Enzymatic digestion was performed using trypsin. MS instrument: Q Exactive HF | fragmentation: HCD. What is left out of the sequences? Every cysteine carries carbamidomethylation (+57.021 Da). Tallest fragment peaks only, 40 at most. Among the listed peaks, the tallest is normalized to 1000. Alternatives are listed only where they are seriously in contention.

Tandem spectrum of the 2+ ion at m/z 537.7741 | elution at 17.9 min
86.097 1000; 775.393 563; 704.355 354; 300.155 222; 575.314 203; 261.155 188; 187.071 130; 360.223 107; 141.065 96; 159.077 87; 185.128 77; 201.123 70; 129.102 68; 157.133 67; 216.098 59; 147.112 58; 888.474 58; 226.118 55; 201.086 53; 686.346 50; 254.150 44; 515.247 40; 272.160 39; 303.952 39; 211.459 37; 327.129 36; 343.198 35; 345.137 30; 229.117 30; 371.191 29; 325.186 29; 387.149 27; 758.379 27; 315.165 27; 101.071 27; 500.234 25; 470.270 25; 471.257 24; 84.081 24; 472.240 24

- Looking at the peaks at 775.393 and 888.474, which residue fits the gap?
  The gap amounts to 113.081; the matching residue is leucine or isoleucine (L/I) at residue mass 113.084.

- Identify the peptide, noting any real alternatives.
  {"ADIAESQVNK": "very high, 99%"}

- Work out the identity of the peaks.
    84.081 imm. K-NH3
  86.097 imm. L/I
  101.071 imm. Q
  129.102 y1-H2O
  147.112 y1
  157.133 int IA-CO
  159.077 a2
  185.128 int IA
  187.071 b2
  201.086 int AE
  201.123 int DI-CO
  216.098 int SQ
  229.117 int DI
  261.155 y2
  272.160 a3
  300.155 b3
  315.165 int SQV
  327.129 int ESQ-H2O
  343.198 y3-NH3
  345.137 int ESQ
  360.223 y3
  371.191 b4
  470.270 y4-H2O
  471.257 y4-NH3
  472.240 a5
  500.234 b5
  575.314 y5
  686.346 y6-H2O
  704.355 y6
  775.393 y7
  888.474 y8

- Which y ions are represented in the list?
  y1, y2, y3, y5, y6, y7 and y8.